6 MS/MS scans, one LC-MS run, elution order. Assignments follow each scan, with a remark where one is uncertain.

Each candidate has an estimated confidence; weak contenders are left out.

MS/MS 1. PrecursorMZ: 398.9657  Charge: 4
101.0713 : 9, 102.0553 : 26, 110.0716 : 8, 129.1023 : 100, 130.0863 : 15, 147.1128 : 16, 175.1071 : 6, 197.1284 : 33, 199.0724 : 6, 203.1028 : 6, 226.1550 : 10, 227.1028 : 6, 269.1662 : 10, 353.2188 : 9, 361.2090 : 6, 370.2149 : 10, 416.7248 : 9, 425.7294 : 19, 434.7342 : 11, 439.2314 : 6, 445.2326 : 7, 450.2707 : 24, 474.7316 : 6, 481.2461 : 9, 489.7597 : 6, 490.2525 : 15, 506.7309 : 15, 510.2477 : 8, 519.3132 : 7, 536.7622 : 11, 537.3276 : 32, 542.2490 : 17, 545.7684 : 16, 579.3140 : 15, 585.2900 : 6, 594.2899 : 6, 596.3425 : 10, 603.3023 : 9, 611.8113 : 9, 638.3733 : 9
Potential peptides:
* ELKPEQETTPRHK	secure, 99%
Mods: none | Molecular formula: C68H113N21O23 | Theoretical neutral mass: 1591.8318 Da | Error: +1.2 ppm | Intensity explained: 70% | Bonds covered: 6 of 12 | Source protein: Band 4.1-like protein 1 (EPB41L1, Q9H4G0) | Neutral mass: 1591.834 Da
Peak annotations:
147.1128: y1
537.3276: y4
269.1662: y4^2
638.3733: y5
370.2149: y6^2
434.7342: y7^2
611.8113: y10^2
129.1023: y1-18
130.0863: y1-17
519.3132: y4-18
361.2090: y6-18^2
425.7294: y7-18^2
489.7597: y8-18^2
490.2525: y8-17^2
603.3023: y10-17^2
353.2188: b3-18
450.2707: b4-18
579.3140: b5-18
102.0553: a1
175.1071: internal TT-28
203.1028: internal TT
226.1550: internal KP
227.1028: internal PE
101.0713: Imm-Q
110.0716: Imm-H

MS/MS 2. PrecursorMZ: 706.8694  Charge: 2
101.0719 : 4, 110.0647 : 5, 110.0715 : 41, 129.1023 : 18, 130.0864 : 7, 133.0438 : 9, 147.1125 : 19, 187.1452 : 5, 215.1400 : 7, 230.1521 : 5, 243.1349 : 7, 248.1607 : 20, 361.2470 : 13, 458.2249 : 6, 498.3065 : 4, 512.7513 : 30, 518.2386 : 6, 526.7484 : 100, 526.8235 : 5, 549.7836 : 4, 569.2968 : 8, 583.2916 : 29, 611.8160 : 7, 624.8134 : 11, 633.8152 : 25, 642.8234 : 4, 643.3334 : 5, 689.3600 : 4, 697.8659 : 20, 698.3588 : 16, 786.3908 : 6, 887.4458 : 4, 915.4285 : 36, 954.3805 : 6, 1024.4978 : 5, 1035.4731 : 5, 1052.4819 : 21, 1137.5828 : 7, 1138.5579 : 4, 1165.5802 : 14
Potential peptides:
* RGPPTYNEHITK	probable, 90%
Mods: none | Molecular formula: C62H97N19O19 | Theoretical neutral mass: 1411.7208 Da | Error: +2.4 ppm | Intensity explained: 81% | Bonds covered: 5 of 11 | Source protein: Citron Rho-interacting kinase (CIT, O14578) | Neutral mass: 1411.724 Da
Peak annotations:
147.1125: y1
248.1607: y2
361.2470: y3
498.3065: y4
786.3908: b7
915.4285: b8
458.2249: b8^2
1052.4819: b9
526.7484: b9^2
1165.5802: b10
583.2916: b10^2
633.8152: b11^2
129.1023: y1-18
130.0864: y1-17
230.1521: y2-18
1035.4731: b9-17
518.2386: b9-17^2
624.8134: b11-18^2
1024.4978: a9
1137.5828: a10
697.8659: p-18^2
698.3588: p-17^2
187.1452: internal IT-28
215.1400: internal IT
110.0715: Imm-H

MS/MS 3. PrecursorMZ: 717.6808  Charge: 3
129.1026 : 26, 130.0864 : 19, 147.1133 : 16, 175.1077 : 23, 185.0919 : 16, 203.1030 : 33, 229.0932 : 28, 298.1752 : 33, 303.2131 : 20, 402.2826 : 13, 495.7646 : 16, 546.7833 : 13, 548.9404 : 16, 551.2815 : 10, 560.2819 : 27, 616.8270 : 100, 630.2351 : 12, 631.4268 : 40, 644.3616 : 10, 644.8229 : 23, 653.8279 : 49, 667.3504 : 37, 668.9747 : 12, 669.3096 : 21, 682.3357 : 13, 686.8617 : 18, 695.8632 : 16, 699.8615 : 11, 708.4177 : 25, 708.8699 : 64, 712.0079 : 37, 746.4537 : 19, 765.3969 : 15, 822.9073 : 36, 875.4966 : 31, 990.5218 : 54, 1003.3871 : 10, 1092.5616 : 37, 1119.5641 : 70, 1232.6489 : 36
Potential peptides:
* RYLSAQRESTSIHDMNDK	uncertain, 60%
* something else	uncertain, 40%
Neutral mass: 2150.021 Da
Peak annotations:
147.1133: y1
875.4966: b7
765.3969: b13^2
822.9073: b14^2
129.1026: y1-18
130.0864: y1-17
712.0079: p-17^3

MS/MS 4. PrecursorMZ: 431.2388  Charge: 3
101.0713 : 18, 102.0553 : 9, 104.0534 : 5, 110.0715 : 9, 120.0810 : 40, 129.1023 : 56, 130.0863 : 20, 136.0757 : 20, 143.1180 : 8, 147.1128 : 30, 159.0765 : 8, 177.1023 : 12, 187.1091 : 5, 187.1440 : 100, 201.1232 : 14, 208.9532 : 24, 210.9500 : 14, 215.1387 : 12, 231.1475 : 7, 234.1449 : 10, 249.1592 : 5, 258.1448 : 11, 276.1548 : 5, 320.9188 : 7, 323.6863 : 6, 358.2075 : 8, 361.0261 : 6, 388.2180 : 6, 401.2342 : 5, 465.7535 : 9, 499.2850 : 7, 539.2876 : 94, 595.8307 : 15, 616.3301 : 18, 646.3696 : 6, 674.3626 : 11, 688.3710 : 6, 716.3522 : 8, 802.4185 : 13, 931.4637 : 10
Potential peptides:
* TLFERQIQEK	secure, 99%
Mods: none | Molecular formula: C57H94N16O18 | Theoretical neutral mass: 1290.6932 Da | Error: +1.1 ppm | Intensity explained: 64% | Bonds covered: 6 of 9 | Source protein: A-kinase anchor protein 9 (AKAP9, Q99996) | Neutral mass: 1290.695 Da
Peak annotations:
147.1128: y1
276.1548: y2
401.2342: y6^2
465.7535: y7^2
539.2876: y8^2
595.8307: y9^2
215.1387: b2
129.1023: y1-18
130.0863: y1-17
258.1448: y2-18
499.2850: y4-18
187.1440: a2
101.0713: Imm-Q
102.0553: Imm-E
120.0810: Imm-F

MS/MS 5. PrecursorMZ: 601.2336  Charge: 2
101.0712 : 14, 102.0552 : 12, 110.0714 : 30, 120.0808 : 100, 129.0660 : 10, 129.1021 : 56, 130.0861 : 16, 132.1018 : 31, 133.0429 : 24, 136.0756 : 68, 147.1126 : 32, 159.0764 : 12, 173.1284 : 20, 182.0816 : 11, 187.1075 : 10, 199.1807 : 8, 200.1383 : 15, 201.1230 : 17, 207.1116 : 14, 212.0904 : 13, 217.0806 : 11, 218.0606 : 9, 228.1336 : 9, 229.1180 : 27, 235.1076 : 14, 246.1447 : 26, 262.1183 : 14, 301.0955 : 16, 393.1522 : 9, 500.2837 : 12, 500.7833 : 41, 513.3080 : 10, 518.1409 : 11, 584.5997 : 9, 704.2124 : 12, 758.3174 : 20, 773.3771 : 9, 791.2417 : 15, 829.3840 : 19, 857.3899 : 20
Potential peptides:
* GTC[Carbamidomethyl]GC[Carbamidomethyl]GESFNI	probable, 90%
Mods: carbamidomethylation on C3 and carbamidomethylation on C5 | Molecular formula: C47H72N14O19S2 | Theoretical neutral mass: 1200.4540 Da | Error: -1.1 ppm | Intensity explained: 36% | Bonds covered: 3 of 10 | Source protein: Iron-sulfur cluster assembly 1 homolog, mitochondrial (ISCA1, Q9BUE6) | Neutral mass: 1200.453 Da
Peak annotations:
132.1018: y1
246.1447: y2
159.0764: b2
228.1336: y2-18
229.1180: y2-17
301.0955: b3-18
518.1409: b5-18
704.2124: b7-18
791.2417: b8-18
102.0552: Imm-E
120.0808: Imm-F
133.0429: Imm-C(cam)

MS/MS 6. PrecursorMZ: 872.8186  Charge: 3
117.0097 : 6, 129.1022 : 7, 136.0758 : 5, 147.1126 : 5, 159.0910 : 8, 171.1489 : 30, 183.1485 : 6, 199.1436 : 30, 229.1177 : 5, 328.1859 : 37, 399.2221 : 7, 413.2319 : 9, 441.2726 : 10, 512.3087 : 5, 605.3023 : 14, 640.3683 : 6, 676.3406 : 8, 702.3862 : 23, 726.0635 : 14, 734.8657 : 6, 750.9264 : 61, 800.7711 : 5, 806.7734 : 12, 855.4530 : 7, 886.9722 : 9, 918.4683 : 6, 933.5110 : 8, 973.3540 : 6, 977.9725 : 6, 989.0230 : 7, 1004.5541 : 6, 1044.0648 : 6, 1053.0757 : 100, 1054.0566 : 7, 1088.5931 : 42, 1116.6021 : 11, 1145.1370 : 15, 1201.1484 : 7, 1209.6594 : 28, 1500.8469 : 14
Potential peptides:
* VVEIAPAAHLDPQLRTRLTSDSVK	probable, 90%
Mods: none | Molecular formula: C114H194N34O36 | Theoretical neutral mass: 2615.4395 Da | Error: -2.1 ppm | Intensity explained: 75% | Bonds covered: 8 of 23 | Source protein: Pyruvate carboxylase, mitochondrial (PC, P11498) | Neutral mass: 2615.434 Da
Peak annotations:
147.1126: y1
1500.8469: y13
750.9264: y13^2
933.5110: y16^2
1004.5541: y18^2
1053.0757: y19^2
1088.5931: y20^2
1145.1370: y21^2
1209.6594: y22^2
806.7734: y22^3
199.1436: b2
328.1859: b3
441.2726: b4
512.3087: b5
1116.6021: b11
129.1022: y1-18
1044.0648: y19-18^2
1201.1484: y22-17^2
171.1489: a2
229.1177: internal VE
605.3023: internal PAAHLD

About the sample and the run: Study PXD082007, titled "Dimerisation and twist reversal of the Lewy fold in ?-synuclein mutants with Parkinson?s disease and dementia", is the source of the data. Sample source (organism): Homo sapiens. Sarkosyl-insoluble pellets dissolved in hexafluoroisopropanol, dried, reduced/alkylated in urea, digested with Lys-C then trypsin, desalted on C18/Poros R3 stage tips; label-free LC-MS/MS on Q Exactive Plus Orbitrap. Recorded for this sample: material: brain; extract: sarkosyl-insoluble fraction; method: label-free LC-MS/MS, Q Exactive Plus. Proteins were cut into peptides with trypsin. MS2 fragmentation method: HCD.